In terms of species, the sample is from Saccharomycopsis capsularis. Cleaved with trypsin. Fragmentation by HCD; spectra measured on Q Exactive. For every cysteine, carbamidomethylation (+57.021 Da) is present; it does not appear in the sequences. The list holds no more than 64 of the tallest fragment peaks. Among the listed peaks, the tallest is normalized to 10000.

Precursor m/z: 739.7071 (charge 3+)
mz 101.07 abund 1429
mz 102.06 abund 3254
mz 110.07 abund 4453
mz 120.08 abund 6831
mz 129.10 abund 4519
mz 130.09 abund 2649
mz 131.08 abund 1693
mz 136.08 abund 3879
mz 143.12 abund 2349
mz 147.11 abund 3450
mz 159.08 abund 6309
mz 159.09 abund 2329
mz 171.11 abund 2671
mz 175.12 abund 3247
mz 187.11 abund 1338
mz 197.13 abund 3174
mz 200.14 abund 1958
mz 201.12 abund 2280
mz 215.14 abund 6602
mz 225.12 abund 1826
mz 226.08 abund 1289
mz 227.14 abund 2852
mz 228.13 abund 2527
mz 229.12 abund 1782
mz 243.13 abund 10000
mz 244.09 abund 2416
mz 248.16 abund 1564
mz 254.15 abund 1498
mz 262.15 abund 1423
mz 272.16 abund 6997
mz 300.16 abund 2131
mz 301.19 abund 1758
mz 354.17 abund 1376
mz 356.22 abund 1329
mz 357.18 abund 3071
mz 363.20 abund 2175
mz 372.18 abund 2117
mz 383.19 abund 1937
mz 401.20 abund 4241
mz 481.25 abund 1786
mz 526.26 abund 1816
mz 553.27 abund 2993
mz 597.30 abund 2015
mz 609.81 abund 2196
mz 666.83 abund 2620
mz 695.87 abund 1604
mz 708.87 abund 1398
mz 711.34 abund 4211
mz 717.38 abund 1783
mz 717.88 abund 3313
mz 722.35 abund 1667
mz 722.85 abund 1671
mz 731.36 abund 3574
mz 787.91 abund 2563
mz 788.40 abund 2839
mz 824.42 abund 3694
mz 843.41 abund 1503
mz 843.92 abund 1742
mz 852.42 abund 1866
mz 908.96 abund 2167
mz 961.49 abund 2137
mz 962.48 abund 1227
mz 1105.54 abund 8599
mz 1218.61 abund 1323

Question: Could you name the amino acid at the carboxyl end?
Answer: Arginine, symbol R.

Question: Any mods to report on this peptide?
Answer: No, none to report.

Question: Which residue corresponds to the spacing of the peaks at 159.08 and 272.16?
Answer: The step is 113.08; leucine or isoleucine (L/I) has residue mass 113.08 and matches it.

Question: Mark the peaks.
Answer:
y1 +R: 175.12
y2 +S: 262.15
y3 +T: 363.20
y4 +Y: 526.26
y5 +A: 597.30
y6 +N: 711.34
y7 +L: 824.42
y8 +H: 961.49
y8++: 481.25
y10 +GS: 1105.54
y10++: 553.27
y11 +I: 1218.61
y11++: 609.81
y12++ +N: 666.83
y13++ +E: 731.36
y14++ +I: 787.91
y15++ +E: 852.42
y16++ +L: 908.96
b2 +TG: 159.08
b3 +L: 272.16
b4 +E: 401.20
y13-H2O++: 722.35
y13-NH3++: 722.85
y15-H2O++: 843.41
y15-NH3++: 843.92
b3-H2O: 254.15
b4-H2O: 383.19
a2: 131.08
internal GL-CO: 143.12
internal GL: 171.11
internal NI-CO: 200.14
internal LE-CO: 215.14
internal LE-H2O: 225.12
internal EN-H2O: 226.08
internal NI: 228.13
internal LE: 243.13
internal EN: 244.09
internal GLE: 300.16
internal ELE-H2O: 354.17
internal LEL: 356.22
internal IEN: 357.18
internal ELE: 372.18
imm E: 102.06
imm H: 110.07
imm Y: 136.08

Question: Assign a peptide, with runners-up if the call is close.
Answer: TGLELEIENIGSHLNAYTSR (prob. 0.99)

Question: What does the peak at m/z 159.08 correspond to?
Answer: The ion at m/z 159.08 is b2, corresponding to the first 2 residues (TG), charge 1+.

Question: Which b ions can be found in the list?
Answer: b2, b3 and b4.

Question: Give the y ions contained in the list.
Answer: y1, y2, y3, y4, y5, y6, y7, y8, y10, y11, y12, y13, y14, y15 and y16.